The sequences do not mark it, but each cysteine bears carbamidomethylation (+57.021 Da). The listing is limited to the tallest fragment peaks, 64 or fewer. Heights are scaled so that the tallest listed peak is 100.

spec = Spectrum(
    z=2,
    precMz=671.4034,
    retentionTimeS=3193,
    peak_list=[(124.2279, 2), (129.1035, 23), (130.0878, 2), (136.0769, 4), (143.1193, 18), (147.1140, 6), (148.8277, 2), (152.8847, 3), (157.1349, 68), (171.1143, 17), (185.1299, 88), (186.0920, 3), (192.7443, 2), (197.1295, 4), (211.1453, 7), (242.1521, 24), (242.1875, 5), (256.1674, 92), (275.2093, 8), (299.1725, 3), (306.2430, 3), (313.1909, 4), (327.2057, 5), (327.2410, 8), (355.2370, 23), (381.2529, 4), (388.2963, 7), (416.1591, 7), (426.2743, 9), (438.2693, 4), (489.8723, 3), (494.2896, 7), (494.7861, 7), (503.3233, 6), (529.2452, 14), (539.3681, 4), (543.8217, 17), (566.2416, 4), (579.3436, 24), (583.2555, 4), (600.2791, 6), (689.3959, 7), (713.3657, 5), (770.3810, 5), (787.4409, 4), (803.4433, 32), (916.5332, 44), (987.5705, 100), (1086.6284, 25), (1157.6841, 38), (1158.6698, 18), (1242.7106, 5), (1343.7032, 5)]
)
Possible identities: {"ALAVALNWDIKK": "99%"}
Modified residues: none; Calculated mass: 1340.7816 Da; Bond coverage: 10 of 11; Source protein: DNA fragmentation factor subunit alpha (DFFA, O00273); Neutral mass: 1340.792 Da
Fragment ions: 129.10: y1-18, 130.09: y1-17, 143.12: int AV-28, 147.11: y1, 157.13: a2, 171.11: int AV, 185.13: b2, 242.15: int AVA, 242.19: int IK, 256.17: b3, 275.21: y2, 299.17: int ALN, 327.24: a4, 355.24: b4, 388.30: y3, 416.16: int NWD, 426.27: b5, 494.29: y8^2, 503.32: y4, 529.25: int LNWD, 543.82: y9^2, 579.34: y10^2, 689.40: y5, 803.44: y6, 916.53: y7, 987.57: y8, 1086.63: y9, 1157.68: y10

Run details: Species sampled: Homo sapiens. Protease: trypsin. Fragmentation mode: HCD.